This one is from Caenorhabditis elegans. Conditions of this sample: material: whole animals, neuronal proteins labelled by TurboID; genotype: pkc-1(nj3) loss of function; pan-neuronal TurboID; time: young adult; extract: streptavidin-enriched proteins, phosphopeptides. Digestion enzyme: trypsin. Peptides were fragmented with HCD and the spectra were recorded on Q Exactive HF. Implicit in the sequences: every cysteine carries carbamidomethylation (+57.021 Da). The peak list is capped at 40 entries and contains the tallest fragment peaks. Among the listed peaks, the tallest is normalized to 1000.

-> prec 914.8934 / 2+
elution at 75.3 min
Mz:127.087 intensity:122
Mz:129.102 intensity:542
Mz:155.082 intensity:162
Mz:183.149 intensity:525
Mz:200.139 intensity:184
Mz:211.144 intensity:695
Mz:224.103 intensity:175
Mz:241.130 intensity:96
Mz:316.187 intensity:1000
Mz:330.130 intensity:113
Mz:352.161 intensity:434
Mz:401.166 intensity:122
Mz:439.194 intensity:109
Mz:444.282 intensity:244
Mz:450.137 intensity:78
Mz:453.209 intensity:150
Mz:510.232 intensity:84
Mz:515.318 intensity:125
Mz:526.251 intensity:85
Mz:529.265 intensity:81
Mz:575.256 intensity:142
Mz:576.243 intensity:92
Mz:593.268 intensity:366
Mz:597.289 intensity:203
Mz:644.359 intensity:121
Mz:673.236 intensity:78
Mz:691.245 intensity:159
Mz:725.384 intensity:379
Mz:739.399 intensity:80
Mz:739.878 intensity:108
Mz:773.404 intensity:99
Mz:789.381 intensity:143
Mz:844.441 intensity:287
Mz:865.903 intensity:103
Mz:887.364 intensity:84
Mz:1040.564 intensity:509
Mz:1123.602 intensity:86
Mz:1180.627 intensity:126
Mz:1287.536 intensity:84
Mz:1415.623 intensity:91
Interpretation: GPS[Phospho]QTGT[Phospho]PVAEEAKPIS
Confidence: confident
Competing matches: none found
Modifications: phosphorylation on S3 and phosphorylation on T7; Chemical formula: C71H119N19O33P2; Precursor mass error: +1.6 ppm; Matched intensity: 74%; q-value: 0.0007; Protein's organism: Caenorhabditis elegans; Precursor neutral mass: 1827.772 Da; Residues the ladder does not order: G1-P2, S3-Q4, T5-T7, P8-V9, P15-S17
Explained peaks: 127.087 is a2; 155.082 is b2; 183.149 is PI-28 internal; 200.139 is AK internal; 211.144 is PI internal; 224.103 is b3-98; 316.187 is y3; 330.130 is AEE internal; 352.161 is b4-98; 401.166 is AEEA internal; 444.282 is y4; 450.137 is b4; 453.209 is b5-98; 510.232 is b6-98; 515.318 is y5; 526.251 is PVAEE internal; 597.289 is PVAEEA internal; 644.359 is y6; 691.245 is b7-98; 773.404 is y7; 844.441 is y8; 865.903 is prec-98^2; 887.364 is b9-98; 1040.564 is y10; 1123.602 is y11-98; 1180.627 is y12-98; 1287.536 is b13-98; 1415.623 is b14-98